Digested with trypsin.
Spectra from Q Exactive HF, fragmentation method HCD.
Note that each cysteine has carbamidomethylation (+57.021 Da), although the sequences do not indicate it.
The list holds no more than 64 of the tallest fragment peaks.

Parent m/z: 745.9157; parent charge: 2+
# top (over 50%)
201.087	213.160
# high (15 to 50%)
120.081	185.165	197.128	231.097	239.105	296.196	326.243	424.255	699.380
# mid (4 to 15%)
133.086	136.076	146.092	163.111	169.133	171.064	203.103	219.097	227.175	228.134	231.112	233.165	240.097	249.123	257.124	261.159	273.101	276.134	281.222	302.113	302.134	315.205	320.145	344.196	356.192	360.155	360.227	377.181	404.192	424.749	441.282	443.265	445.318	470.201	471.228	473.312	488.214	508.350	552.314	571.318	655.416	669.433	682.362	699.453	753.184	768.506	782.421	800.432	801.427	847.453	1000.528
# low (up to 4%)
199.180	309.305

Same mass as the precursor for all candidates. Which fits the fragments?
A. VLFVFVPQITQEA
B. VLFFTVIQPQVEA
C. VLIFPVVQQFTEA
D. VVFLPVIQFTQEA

C fits best.

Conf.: secure, 99%
Fragment annotation: y2 at 219.097, y3 at 320.145, b2 at 213.160, b3 at 326.243, b4 at 473.312, b6 at 669.433, b7 at 768.506, y2-H2O at 201.087, y3-H2O at 302.134, a2 at 185.165, a4 at 445.318, internal PV-CO at 169.133, internal PV at 197.128, internal LI-CO at 199.180, internal TE-CO at 203.103, internal LI at 227.175, internal VQ at 228.134, internal TE at 231.097, internal FT-H2O at 231.112, internal IF-CO at 233.165, internal FT at 249.123, internal QQ at 257.124, internal IF at 261.159, internal QF at 276.134, internal PVV at 296.196, internal FPV at 344.196, internal VQQ at 356.192, internal QFT at 377.181, internal QQF at 404.192, internal PVVQ at 424.255, internal FPVV at 443.265, internal PVVQQ at 552.314, internal PVVQQF at 699.380, imm. F at 120.081